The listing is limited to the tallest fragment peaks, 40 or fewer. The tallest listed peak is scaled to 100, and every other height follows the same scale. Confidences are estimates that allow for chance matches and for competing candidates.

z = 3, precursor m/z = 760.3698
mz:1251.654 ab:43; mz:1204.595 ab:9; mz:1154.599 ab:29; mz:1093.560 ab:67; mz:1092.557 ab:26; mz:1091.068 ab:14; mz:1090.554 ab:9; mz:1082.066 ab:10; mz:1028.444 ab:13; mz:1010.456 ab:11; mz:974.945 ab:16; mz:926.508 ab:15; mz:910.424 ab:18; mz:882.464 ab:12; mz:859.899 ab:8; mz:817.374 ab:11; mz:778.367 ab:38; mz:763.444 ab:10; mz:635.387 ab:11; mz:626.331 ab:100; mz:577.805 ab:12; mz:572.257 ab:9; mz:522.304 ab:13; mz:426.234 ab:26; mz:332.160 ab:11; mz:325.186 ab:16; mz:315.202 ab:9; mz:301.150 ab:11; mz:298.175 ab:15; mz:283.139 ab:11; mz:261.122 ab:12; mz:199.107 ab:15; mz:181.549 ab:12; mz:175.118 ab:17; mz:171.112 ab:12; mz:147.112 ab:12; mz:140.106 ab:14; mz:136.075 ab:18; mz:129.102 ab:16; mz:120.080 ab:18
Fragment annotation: 136.075 immonium Y, 175.118 y1+, 283.139 b3-H2O+, 301.150 b3+, 522.304 y3+, 577.805 y8++, 626.331 y9++, 635.387 y4+, 763.444 y5+, 926.508 y6+, 1028.444 b11+, 1154.599 y8+, 1251.654 y9+
Assignment: ATQMPEGGQGAPPMYQLYK[Propionyl]R
Match probability: 0.40
Precursor neutral mass: 2278.088 Da

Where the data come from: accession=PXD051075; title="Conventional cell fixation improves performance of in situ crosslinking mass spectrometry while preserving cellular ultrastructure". The study's record names Escherichia coli and Homo sapiens. Conditions of this sample: strain: A549; material: cells; treatment: 4% formaldehyde fixation; dose: 1 mM labeling reagent; time: 30 min labeling; medium: Ham's F-12K with 10% FBS. Digested with trypsin. Instrument used: Orbitrap Eclipse. Fragmentation used: HCD.